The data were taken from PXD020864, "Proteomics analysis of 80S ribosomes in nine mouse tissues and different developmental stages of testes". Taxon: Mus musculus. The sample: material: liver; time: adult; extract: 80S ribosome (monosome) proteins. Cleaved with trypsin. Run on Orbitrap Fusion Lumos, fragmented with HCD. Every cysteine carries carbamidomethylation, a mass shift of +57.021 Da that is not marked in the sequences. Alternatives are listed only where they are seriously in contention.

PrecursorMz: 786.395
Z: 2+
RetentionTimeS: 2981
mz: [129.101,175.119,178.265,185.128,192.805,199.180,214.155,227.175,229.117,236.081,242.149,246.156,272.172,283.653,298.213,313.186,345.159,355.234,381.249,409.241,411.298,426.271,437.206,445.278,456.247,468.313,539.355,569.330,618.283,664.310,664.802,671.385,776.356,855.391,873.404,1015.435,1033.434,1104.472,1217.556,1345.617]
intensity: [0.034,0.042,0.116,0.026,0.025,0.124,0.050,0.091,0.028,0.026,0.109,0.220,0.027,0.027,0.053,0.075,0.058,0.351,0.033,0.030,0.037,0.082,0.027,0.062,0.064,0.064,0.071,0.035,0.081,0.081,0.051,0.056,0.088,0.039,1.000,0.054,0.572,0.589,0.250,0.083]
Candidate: LLQLACPGTGEADAR
Match confidence: 0.99
Mods: only the fixed ones; Intensity explained: 86%; Bond coverage: 9 of 14; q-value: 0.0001; From protein: Glycolipid transfer protein domain-containing protein 2 (Gltpd2, Q8K0R6); Location: 277-291
What each peak is:
175.119: y1
246.156: y2
618.283: y6
776.356: y8
873.404: y9
437.206: y9^2
1033.434: y10
1104.472: y11
1217.556: y12
1345.617: y13
227.175: b2
355.234: b3
468.313: b4
539.355: b5
855.391: y9-H2O
664.310: y13-H2O^2
664.802: y13-NH3^2
199.180: a2
185.128: int. LA
214.155: int. LQ-CO
242.149: int. LQ
313.186: int. QLA
345.159: int. LAC
426.271: int. LQLA